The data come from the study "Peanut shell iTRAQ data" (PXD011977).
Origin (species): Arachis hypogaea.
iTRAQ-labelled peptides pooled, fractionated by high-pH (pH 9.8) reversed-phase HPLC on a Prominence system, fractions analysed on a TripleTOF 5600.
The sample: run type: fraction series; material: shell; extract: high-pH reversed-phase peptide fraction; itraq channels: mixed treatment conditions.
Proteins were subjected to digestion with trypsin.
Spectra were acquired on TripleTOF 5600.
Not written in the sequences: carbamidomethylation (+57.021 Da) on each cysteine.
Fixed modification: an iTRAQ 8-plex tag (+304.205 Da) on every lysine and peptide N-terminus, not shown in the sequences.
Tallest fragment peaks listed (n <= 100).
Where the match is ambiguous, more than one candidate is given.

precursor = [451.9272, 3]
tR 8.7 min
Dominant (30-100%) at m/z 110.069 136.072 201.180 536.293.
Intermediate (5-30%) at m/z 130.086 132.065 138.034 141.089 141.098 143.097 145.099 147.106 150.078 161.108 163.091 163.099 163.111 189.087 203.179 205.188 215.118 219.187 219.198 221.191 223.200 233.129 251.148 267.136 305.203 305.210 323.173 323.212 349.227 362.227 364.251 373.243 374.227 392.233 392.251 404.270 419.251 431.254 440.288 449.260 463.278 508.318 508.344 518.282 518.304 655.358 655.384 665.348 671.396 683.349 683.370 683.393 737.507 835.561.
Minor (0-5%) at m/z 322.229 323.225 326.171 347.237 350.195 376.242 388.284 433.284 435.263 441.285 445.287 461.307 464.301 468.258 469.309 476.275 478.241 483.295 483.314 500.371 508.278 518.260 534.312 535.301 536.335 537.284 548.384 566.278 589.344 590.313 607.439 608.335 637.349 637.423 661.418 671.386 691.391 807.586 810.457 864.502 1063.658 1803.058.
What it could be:
1. SGSFYGK, probability 98%
Mods: only the fixed ones | Formula: C48[13C]14H96N14[15N]2O17 | Error: +3.5 ppm | Intensity explained: 17% | Cleavages seen: 5 of 6 | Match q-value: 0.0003 | Neutral mass: 1352.760 Da | Order not shown by the fragments: G6-K7
Peak annotations: tag ion = 305.210, a1 = 364.251, b1 = 392.251, b2-H2O = 431.254, b2 = 449.260, y2 = 508.344, b3-H2O = 518.282, b3 = 536.293, b4-H2O = 665.348, y3 = 671.396, b4 = 683.370